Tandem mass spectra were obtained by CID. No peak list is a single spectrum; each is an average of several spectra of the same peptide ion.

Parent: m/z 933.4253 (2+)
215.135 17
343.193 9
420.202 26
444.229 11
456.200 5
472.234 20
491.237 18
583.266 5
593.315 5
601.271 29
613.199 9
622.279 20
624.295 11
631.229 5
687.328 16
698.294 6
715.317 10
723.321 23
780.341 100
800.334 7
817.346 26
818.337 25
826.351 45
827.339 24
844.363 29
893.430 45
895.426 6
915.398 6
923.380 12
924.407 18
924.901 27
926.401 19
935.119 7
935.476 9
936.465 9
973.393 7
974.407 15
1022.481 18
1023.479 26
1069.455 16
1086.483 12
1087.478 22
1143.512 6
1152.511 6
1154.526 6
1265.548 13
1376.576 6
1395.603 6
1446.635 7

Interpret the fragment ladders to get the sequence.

The precursor is at m/z 933.4253, its charge is 2+, and its neutral mass is 1864.836 Da.

Starting from water plus a proton (19.018), the y series reads from the C-terminus:
y(n) 420.202: +401.184 = an open gap
y(n) 491.237: +71.035 = A
y(n) 622.279: +131.042 = M
y(n) 723.321: +101.042 = T
y(n) 780.341: +57.020 = G
y(n) 893.430: +113.089 = L/I
y(n) 1022.481: +129.051 = E
y(n) 1265.548: +243.067 = tentatively D + Q, or E + N, order unknown
From the last y ion up to MH+: 600.30 = an open gap

b ions: N-terminus first, starting mass one proton (1.007):
b2 215.135: +214.128 = tentatively L/I + T, order unknown
b3 343.193: +128.058 = Q
b4 472.234: +129.041 = E
b5 601.271: +129.037 = E
b6 715.317: +114.046 = N
b7 844.363: +129.046 = E
b8 973.393: +129.030 = E
b9 1086.483: +113.090 = L/I
b10 1143.512: +57.029 = G
b(n) 1446.635: +303.123 = tentatively M(+15.99) + R, order unknown
What is left from the last b ion to MH+ less water: 401.20 = an open gap

Reading, N- to C-terminus: [gap 214.128]QEENEELGTMA[gap 401.184] (unresolved stretches are given as masses). Read L as L or I.

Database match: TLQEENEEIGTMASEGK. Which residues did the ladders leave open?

TL accounts for the 214.128 gap (calc. 214.132).
SEGK accounts for the 401.184 gap (calc. 401.191).
The whole peptide comes to 1864.836 Da, against 1864.836 measured.

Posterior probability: 99%
Peak labels:
b2 215.135
b3 343.193
y4 420.202
b4 472.234
y5 491.237
b5-H2O 583.266
b5 601.271
y6 622.279
a6 687.328
b6-NH3 698.294
b6 715.317
y7 723.321
y8 780.341
y15-H2O^2+ 817.346
y15^2+ 826.351
b7-NH3 827.339
b7 844.363
y9 893.430
precursor-H2O^2+ 924.407
precursor-NH3^2+ 924.901
b8 973.393
y10 1022.481
b9-NH3 1069.455
b9 1086.483
b10 1143.512
y12 1265.548
y13-H2O 1376.576
b13 1446.635